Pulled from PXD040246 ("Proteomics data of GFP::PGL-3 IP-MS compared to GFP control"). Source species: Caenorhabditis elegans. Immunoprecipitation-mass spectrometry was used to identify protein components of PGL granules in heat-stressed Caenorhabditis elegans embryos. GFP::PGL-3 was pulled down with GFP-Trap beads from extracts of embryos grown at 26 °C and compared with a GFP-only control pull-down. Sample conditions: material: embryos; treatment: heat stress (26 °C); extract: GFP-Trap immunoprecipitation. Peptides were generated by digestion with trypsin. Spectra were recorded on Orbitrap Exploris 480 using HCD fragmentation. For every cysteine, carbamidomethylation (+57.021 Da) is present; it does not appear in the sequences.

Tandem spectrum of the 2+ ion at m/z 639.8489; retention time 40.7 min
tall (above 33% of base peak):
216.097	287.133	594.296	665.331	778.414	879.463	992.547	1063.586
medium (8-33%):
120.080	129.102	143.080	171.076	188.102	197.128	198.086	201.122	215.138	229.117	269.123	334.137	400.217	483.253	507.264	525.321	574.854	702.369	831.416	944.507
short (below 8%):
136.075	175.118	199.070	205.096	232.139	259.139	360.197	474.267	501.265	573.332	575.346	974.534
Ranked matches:
1. NTALTLASFQGR (confidence 0.90)
Modifications: none; Molecular formula: C55H91N17O18; Calculated monoisotopic mass: 1277.6728 Da; Backbone bonds with an ion: 10 of 11
Marked peaks:
120.08: imm F
175.12: y1
188.10: a2
197.13: int LT-18
198.09: b2-18
199.07: b2-17
215.14: int LT
216.10: b2
232.14: y2
259.14: a3
269.12: b3-18
287.13: b3
360.20: y3
400.22: b4
483.25: b5-18
501.27: b5
507.26: y4
594.30: y5
665.33: y6
778.41: y7
879.46: y8
974.53: y9-18
992.55: y9
1063.59: y10